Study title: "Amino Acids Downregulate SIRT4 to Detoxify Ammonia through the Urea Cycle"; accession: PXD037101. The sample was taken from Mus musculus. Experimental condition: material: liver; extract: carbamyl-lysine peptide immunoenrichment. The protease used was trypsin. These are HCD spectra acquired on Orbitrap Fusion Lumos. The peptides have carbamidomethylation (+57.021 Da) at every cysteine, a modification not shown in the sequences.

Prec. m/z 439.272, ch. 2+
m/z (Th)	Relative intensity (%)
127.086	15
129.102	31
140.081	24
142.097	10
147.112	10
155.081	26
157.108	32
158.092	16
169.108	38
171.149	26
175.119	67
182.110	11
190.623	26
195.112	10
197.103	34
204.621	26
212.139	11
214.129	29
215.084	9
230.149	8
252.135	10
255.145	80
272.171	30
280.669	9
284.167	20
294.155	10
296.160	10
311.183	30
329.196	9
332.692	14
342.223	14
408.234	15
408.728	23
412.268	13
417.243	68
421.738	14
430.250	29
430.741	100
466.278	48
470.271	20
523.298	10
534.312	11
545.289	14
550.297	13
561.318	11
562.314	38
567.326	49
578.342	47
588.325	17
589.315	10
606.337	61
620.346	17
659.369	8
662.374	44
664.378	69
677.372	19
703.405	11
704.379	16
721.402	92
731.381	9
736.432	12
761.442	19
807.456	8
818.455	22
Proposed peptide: VVGRPPPR [probable, 90%]
Elemental formula: C39H68N14O9; Explained intensity: 25%; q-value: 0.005; Source protein: Mannosyl-oligosaccharide glucosidase (Mogs, Q80UM7); Neutral mass: 876.529 Da; Residues whose order the peaks leave open: V1-R4
Peak identities: y1 at 175.119 | y2 at 272.171 | y4 at 466.278 | b4 at 412.268 | y1-H2O at 157.108 | y1-NH3 at 158.092 | y2-NH3 at 255.145 | y6-NH3 at 662.374 | y7-NH3 at 761.442 | a2 at 171.149 | GRP internal at 311.183 | GRPP internal at 408.234